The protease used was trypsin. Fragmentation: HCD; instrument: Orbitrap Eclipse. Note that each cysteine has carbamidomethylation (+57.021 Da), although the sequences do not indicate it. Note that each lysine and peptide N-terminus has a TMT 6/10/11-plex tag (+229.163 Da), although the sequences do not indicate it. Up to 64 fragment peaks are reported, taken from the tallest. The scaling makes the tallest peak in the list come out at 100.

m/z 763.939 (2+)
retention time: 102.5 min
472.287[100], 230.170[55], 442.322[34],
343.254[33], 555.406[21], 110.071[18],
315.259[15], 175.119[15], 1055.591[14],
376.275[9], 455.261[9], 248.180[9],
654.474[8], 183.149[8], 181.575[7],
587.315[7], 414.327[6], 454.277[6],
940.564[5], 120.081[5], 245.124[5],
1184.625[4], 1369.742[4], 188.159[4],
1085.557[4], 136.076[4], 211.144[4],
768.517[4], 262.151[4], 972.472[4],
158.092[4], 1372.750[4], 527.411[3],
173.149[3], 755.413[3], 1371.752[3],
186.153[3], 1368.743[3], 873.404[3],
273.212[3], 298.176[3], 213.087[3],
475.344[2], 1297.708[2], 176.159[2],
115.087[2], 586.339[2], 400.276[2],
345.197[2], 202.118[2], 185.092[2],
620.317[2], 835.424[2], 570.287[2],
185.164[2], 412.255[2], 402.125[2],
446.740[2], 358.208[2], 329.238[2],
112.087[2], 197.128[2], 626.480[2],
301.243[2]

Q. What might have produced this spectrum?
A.
- LVIVNGDDPLSR (very high)

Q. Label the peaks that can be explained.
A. y4 = 472.287, tag ion = 230.170, b2 = 442.322, b1 = 343.254, b3 = 555.406, a1 = 315.259, y1 = 175.119, b8 = 1055.591, y4-NH3 = 455.261, b4 = 654.474, int PL-CO = 183.149, y5 = 587.315, a2 = 414.327, y4-H2O = 454.277, b7 = 940.564, y2-NH3 = 245.124, y11 = 1184.625, y10 = 1085.557, int PL = 211.144, b5 = 768.517, y2 = 262.151, y9 = 972.472, y1-NH3 = 158.092, a3 = 527.411, y8 = 873.404, int PLS = 298.176, int DP = 213.087, int DP-CO = 185.092, y5-NH3 = 570.287, int NGDD = 402.125, y3-NH3 = 358.208, Imm-R-NH3 = 112.087, a4 = 626.480

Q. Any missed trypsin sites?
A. Missed cleavages: none.

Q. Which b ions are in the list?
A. b1, b2, b3, b4, b5, b7 and b8.

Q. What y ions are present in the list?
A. y1, y2, y4, y5, y8, y9, y10 and y11.